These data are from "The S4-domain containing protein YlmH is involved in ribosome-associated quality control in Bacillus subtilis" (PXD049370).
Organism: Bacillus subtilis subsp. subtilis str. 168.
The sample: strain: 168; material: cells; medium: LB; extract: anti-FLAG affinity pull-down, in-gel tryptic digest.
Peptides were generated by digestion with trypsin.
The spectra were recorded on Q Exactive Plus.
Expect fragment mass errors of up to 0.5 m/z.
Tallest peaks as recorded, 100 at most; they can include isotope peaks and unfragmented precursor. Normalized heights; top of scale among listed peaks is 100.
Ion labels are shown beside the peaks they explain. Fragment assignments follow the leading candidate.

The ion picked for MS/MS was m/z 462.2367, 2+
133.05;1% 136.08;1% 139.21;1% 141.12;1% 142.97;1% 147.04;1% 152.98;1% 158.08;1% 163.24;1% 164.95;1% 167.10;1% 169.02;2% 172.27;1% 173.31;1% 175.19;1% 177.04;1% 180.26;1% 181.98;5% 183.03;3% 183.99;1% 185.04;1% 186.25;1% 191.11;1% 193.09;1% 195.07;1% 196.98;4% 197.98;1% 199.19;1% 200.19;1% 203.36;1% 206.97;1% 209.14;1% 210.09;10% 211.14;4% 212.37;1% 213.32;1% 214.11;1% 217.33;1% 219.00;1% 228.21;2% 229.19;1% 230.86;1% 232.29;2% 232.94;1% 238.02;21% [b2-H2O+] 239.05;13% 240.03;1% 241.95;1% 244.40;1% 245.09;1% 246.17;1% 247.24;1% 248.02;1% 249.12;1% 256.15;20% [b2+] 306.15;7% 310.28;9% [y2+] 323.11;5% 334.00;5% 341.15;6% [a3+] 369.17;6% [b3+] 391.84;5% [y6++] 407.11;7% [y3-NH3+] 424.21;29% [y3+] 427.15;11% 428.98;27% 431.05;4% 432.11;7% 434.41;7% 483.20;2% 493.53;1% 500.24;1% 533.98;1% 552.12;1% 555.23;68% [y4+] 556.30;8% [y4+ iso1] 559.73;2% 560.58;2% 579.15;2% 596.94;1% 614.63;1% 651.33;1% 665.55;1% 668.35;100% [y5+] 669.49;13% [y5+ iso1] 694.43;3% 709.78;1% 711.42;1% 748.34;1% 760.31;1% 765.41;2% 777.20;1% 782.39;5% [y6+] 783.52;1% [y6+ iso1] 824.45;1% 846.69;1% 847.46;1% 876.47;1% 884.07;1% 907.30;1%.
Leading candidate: [Acetyl]-VNIMNYK - 45%; or anything else - 55%
Measured neutral mass: 922.459 Da